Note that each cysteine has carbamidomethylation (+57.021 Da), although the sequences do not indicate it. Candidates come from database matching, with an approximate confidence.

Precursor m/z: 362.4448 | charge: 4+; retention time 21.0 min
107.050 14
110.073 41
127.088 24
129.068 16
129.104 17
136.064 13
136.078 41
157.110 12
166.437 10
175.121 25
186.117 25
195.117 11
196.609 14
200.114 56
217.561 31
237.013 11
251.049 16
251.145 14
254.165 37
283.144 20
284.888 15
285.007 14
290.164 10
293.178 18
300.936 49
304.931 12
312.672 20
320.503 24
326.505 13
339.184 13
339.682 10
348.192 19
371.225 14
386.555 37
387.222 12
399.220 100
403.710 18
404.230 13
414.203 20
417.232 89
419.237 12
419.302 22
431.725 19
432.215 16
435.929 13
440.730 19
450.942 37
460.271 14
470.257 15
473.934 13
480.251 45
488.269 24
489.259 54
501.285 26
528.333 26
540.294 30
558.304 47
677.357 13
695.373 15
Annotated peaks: -
Peptide candidates: unknown
Measured neutral mass: 1445.750 Da

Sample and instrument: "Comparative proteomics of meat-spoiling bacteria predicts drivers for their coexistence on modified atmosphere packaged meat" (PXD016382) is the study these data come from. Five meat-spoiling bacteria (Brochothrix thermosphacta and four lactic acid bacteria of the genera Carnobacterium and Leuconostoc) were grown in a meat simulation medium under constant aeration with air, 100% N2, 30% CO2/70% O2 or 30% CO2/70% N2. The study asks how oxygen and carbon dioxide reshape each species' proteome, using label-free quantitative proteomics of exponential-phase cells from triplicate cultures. Sample details: material: bacterial cells; medium: meat simulation medium; time: exponential growth phase. Protease used: trypsin. Mass spectrometer: Q Exactive HF-X. Fragmentation method: HCD.